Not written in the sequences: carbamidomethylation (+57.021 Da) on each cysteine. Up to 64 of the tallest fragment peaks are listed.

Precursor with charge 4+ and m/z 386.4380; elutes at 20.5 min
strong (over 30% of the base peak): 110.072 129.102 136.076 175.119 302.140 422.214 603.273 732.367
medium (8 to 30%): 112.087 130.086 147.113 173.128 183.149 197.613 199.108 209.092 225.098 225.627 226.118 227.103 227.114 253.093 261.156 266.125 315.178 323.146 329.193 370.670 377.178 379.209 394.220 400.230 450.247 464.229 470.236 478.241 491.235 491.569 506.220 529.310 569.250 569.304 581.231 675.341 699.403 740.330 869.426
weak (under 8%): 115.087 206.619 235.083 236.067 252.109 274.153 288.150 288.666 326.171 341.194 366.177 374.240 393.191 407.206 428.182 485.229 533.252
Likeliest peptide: ASRYPIDHPESDR (confidence 99%)
Monoisotopic mass: 1541.7223 Da
Matched intensity: 53%
What each peak is:
175.12	y1
377.18	y3
506.22	y4
603.27	y5
302.14	y5^2+
740.33	y6
370.67	y6^2+
428.18	y7^2+
533.25	y9^2+
491.24	y12^3+
315.18	b3
478.24	b4
288.15	b5^2+
450.25	a4
199.11	PE-CO internal
209.09	PE-H2O internal
225.10	DH-CO internal
227.10	PE internal
253.09	DH internal
326.17	PID internal
366.18	IDH internal
407.21	SRY internal
110.07	imm H
112.09	imm R-NH3
136.08	imm Y
491.57	y12^3+ M+1

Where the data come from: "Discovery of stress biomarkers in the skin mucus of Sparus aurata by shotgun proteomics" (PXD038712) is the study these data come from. The sample was taken from Sparus aurata. Sample conditions: material: skin mucus; treatment: hypoxia. Proteolysis: trypsin. The spectra were recorded on Q Exactive.